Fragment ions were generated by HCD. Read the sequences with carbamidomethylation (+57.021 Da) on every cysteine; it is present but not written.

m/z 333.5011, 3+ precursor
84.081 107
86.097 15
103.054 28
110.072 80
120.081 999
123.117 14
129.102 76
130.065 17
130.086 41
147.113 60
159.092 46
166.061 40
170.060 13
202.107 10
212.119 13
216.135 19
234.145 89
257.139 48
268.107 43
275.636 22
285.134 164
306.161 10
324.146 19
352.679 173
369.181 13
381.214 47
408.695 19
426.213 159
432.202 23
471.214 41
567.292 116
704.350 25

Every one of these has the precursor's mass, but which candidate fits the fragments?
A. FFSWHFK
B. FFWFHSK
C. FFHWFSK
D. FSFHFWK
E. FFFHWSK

Candidate C: FFHWFSK. Matched b and y ion counts: 4 for A, 5 for B, 8 for C, 2 for D and 5 for E.

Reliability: near certain
Fragment ions: 147.113 [y1], 234.145 [y2], 381.214 [y3], 567.292 [y4], 704.350 [y5], 352.679 [y5 2+], 426.213 [y6 2+], 432.202 [b3], 129.102 [y1-H2O], 130.086 [y1-NH3], 216.135 [y2-H2O], 275.636 [y4-NH3 2+], 257.139 [int FH-CO], 285.134 [int FH], 324.146 [int HW], 471.214 [int FHW], 84.081 [imm(K-NH3)], 110.072 [imm(H)], 120.081 [imm(F)], 159.092 [imm(W)]